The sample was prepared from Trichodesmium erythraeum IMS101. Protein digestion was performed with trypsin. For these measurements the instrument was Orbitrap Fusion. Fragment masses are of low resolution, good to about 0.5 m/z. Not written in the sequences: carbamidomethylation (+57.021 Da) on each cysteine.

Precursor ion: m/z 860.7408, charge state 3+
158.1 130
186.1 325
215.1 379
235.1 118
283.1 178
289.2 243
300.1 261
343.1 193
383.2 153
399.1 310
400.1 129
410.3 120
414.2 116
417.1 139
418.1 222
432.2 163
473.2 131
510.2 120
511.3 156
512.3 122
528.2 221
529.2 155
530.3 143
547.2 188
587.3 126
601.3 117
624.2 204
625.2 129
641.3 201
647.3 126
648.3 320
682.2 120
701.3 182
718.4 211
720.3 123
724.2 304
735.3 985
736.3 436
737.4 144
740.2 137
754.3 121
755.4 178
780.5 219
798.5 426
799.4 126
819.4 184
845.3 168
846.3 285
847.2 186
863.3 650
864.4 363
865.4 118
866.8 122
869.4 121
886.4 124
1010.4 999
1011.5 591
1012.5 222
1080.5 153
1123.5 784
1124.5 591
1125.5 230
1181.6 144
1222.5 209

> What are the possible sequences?
NANVEILDEDGSTVLFQSTEENR, 0.99

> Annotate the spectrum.
289.2 (y2); 418.1 (y3); 547.2 (y4); 648.3 (y5); 735.3 (y6); 863.3 (y7); 432.2 (y7++); 1010.4 (y8); 1123.5 (y9); 1222.5 (y10); 186.1 (b2); 300.1 (b3); 399.1 (b4); 528.2 (b5); 641.3 (b6); 754.3 (b7); 869.4 (b8); 845.3 (y7-H2O); 846.3 (y7-NH3); 283.1 (b3-NH3); 510.2 (b5-H2O); 624.2 (b6-NH3); 720.3 (b14-H2O++); 158.1 (a2 or y1-NH3); 736.3 (y6 M+1); 847.2 (y7-NH3 M+1); 864.4 (y7 M+1); 1011.5 (y8 M+1); 1124.5 (y9 M+1)